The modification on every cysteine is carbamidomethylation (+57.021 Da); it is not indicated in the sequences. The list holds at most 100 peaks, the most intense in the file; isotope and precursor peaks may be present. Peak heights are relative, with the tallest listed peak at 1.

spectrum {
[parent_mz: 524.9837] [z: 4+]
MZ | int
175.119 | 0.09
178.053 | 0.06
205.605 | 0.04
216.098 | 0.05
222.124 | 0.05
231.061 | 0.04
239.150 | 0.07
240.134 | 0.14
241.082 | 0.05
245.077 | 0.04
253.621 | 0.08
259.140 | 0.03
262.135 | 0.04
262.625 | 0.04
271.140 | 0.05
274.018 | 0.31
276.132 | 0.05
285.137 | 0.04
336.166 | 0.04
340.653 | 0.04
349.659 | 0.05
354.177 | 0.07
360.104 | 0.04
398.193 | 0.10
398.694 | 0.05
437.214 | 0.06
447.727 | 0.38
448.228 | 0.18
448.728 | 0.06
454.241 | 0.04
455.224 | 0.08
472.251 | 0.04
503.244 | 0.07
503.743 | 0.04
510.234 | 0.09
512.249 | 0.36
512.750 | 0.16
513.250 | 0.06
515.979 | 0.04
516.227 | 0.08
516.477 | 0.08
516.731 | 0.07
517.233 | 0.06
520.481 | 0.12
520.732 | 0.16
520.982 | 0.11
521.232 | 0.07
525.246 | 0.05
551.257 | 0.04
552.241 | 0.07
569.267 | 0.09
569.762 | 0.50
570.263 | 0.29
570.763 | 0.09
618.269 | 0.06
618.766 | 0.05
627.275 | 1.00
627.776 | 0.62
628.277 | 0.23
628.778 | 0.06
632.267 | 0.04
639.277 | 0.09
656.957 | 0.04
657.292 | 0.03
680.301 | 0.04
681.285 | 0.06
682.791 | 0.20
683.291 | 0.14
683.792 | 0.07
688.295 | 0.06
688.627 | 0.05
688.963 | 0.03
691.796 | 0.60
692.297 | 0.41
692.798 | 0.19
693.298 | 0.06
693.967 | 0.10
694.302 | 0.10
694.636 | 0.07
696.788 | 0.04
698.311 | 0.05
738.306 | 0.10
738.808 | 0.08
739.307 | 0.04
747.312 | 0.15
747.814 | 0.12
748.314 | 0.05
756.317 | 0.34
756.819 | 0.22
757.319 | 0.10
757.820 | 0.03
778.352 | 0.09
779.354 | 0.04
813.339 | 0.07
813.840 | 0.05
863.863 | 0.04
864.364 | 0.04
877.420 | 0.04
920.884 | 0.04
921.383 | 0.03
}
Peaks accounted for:
m/z 175.119: y(1) +R
m/z 510.234: y(4) +AM(+31.99)T
m/z 639.277: y(5) +E
m/z 398.193: y(6)++ +R
m/z 447.727: y(7)++ +V
m/z 512.249: y(8)++ +E
m/z 569.762: y(9)++ +D
m/z 627.275: y(10)++ +D
m/z 691.796: y(11)++ +E
m/z 756.317: y(12)++ +E
m/z 813.339: y(13)++ +N
m/z 863.863: y(14)++ +T
m/z 920.884: y(15)++ +N
m/z 656.957: y(16)+++ +K
m/z 472.251: b(4)
m/z 259.140: y(2)-NH3
m/z 778.352: y(6)-NH3
m/z 877.420: y(7)-NH3
m/z 503.244: y(8)-H2O++
m/z 618.269: y(10)-H2O++
m/z 682.791: y(11)-H2O++
m/z 747.312: y(12)-H2O++
m/z 239.150: b(2)-H2O
m/z 240.134: b(2)-NH3
m/z 354.177: b(3)-NH3
m/z 454.241: b(4)-H2O
m/z 455.224: b(4)-NH3
m/z 569.267: b(5)-NH3
m/z 285.137: b(5)-NH3++
m/z 698.311: b(6)-NH3
m/z 349.659: b(6)-NH3++
m/z 520.481: prec-H2O++++
m/z 520.732: prec-NH3++++
m/z 216.098: NT internal
m/z 231.061: DD internal
m/z 245.077: ED internal
m/z 360.104: EDD internal
m/z 398.694: y(6)++ M+1
m/z 448.228: y(7)++ M+1
m/z 448.728: y(7)++ M+2
m/z 503.743: y(8)-H2O++ M+1
m/z 512.750: y(8)++ M+1
m/z 513.250: y(8)++ M+2
m/z 520.982: prec-NH3++++ M+1
m/z 521.232: prec-NH3++++ M+2
m/z 570.263: y(9)++ M+1
m/z 570.763: y(9)++ M+2
m/z 618.766: y(10)-H2O++ M+1
m/z 627.776: y(10)++ M+1
m/z 628.277: y(10)++ M+2
m/z 628.778: y(10)++ M+3
m/z 657.292: y(16)+++ M+1
m/z 683.291: y(11)-H2O++ M+1
m/z 683.792: y(11)-H2O++ M+2
m/z 692.297: y(11)++ M+1
m/z 692.798: y(11)++ M+2
m/z 693.298: y(11)++ M+3
m/z 747.814: y(12)-H2O++ M+1
m/z 748.314: y(12)-H2O++ M+2
m/z 756.819: y(12)++ M+1
m/z 757.319: y(12)++ M+2
m/z 757.820: y(12)++ M+3
m/z 779.354: y(6)-NH3 M+1
m/z 813.840: y(13)++ M+1
m/z 864.364: y(14)++ M+1
m/z 921.383: y(15)++ M+1
Proposed peptide: QKNTNEEDDEVREAM(+31.99)TR
Chance of being right: 90%
Monoisotopic mass: 2095.9076 Da | Precursor error: -0.9 ppm | Share of listed intensity explained: 81% | Bonds covered: 14 of 16 | From protein: Double-strand break repair protein MRE11 (MRE11, P49959) | Residues: 509-525 | Species: Homo sapiens | Neutral mass: 2095.906 Da

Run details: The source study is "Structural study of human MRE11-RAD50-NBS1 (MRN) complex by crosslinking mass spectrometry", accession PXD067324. Sample origin: Homo sapiens. MRN (Expi293F) with 80 bp dsDNA, ATP and ATM crosslinked with BS3, SDS-PAGE, in-gel trypsin digestion, C18 StageTips; EASY-nLC 1200 55 cm C18 column, Orbitrap Exploris 480 DDA top10, stepped HCD; xiSEARCH crosslink search. Experimental condition: material: purified recombinant MRN complex with ATM and DNA; strain: Expi293F (expression host); treatment: BS3 crosslinking with 80 bp dsDNA, ATP and ATM; extract: in-gel trypsin digest. The digesting enzyme was trypsin. The instrument in this experiment was Orbitrap Exploris 480. Fragment m/z values are singly charged equivalents where a charge could be assigned, and as recorded otherwise.